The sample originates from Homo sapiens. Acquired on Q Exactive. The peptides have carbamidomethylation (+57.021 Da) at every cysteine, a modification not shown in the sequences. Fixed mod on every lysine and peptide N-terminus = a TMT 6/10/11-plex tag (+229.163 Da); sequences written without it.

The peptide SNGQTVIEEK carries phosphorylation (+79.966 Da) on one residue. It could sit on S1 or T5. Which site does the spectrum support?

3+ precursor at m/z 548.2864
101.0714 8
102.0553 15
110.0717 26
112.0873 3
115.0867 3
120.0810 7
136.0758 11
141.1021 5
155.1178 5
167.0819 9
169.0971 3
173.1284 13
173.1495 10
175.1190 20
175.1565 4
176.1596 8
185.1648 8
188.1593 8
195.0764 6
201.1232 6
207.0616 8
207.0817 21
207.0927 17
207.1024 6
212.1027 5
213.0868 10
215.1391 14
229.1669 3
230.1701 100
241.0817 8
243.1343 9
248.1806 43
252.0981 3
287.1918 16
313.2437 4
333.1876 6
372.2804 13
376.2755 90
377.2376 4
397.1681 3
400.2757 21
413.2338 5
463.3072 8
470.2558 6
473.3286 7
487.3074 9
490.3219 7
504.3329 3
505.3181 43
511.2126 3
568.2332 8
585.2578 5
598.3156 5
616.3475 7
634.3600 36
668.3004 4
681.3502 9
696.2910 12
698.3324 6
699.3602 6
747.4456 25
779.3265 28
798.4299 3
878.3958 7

The peptide is S(+79.97)NGQTVIEEK, with the modification on S1. Judged by b1 at 397.1681, b3 at 568.2332 and b4 at 696.2910, the fit is to S1 and not to T5.

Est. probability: 0.99
Peak annotations: 101.0714 = immonium Q, 102.0553 = immonium E, 230.1701 = cleaved tag, 376.2755 = y1, 397.1681 = b1, 413.2338 = b2-H3PO4, 470.2558 = b3-H3PO4, 487.3074 = y2-H2O, 505.3181 = y2, 511.2126 = b2, 568.2332 = b3, 598.3156 = b4-H3PO4, 616.3475 = y3-H2O, 634.3600 = y3, 668.3004 = a4, 696.2910 = b4, 699.3602 = b5-H3PO4, 747.4456 = y4, 779.3265 = b5-H2O, 798.4299 = b6-H3PO4, 878.3958 = b6-H2O